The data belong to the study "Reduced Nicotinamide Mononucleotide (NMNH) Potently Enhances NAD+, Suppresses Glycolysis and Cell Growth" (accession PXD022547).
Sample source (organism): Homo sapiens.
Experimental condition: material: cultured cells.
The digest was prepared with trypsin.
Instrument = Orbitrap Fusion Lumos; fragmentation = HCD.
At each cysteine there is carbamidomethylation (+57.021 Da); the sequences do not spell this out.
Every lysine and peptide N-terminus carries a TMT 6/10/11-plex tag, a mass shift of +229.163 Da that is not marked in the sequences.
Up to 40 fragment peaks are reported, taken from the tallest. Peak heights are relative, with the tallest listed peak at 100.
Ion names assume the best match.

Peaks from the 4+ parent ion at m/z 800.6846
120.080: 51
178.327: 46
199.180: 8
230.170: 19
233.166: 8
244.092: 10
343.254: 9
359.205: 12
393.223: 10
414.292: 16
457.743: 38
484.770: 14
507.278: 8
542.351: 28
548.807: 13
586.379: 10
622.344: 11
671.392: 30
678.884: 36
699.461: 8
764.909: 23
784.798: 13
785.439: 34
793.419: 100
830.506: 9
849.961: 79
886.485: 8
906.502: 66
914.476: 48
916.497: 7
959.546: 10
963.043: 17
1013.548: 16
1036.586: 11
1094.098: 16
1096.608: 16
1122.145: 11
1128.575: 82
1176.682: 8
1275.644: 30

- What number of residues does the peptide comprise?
  Residue count: 24.

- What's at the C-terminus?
  R, arginine.

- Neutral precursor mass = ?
  Mass (neutral) 3198.709 Da, computed as (m/z − 1.00728) × 4.

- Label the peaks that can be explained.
  y3 359.205, y5 830.506, y6 959.546, y7 1096.608, y7^2 548.807, y8^2 622.344, y9^2 678.884, y11^2 764.909, y12^2 793.419, y13^2 849.961, y14^2 906.502, y15^2 963.043, y16^2 1036.586, y17^2 1094.098, b1 343.254, b2 414.292, b3 542.351, b4 671.392, b5 785.439, b6 914.476, b7 1013.548, b8 1128.575, b9 1275.644, a6 886.485, int. EN 244.092, imm. F 120.080, intact tag 230.170

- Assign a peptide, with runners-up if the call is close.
  1. LAQENEVDFILLGGDLFHENKPSR (99%)

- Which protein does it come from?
  Double-strand break repair protein MRE11 (MRE11, P49959), residues 46 to 69.

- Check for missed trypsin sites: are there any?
  Count: 0.

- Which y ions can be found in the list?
  y3, y5, y6, y7, y8, y9, y11, y12, y13, y14, y15, y16 and y17.